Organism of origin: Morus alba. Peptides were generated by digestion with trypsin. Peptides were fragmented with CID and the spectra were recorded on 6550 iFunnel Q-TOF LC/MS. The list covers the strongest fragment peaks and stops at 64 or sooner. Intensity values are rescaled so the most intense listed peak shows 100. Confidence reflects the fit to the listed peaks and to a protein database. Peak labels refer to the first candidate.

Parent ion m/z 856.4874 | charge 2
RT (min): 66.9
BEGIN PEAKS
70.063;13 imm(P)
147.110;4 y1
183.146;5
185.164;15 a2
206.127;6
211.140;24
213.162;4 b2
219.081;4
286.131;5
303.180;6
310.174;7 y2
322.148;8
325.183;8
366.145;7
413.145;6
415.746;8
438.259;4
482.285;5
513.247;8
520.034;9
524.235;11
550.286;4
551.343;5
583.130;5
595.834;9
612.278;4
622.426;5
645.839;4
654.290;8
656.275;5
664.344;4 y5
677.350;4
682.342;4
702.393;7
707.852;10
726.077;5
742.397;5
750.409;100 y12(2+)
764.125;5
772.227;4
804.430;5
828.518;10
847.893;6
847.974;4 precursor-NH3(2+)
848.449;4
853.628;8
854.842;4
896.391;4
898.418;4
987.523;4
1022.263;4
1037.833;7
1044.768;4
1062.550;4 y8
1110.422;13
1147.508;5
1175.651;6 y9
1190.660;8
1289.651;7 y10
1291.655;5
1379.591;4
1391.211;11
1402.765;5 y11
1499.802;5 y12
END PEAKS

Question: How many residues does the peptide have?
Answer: A total of 14 residues.

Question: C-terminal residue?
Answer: Lysine [K].

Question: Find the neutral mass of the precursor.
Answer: Mass (neutral) 1710.960 Da, computed as (m/z − 1.00728) × 2.

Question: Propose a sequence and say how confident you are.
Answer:
* LVPINLQNRPAWYK | confident

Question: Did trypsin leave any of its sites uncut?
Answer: No missed cleavages.

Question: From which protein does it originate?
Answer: glutathione transferase (L484_005714, W9QWL1, Morus notabilis), residues 58 to 71.

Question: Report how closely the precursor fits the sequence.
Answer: Using the theoretical m/z of 856.4858, one obtains an error of +1.9 ppm.

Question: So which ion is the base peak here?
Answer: The peak at m/z 750.409 is the ion y12(2+), which here means the last 12 residues (PINLQNRPAWYK), charge 2+.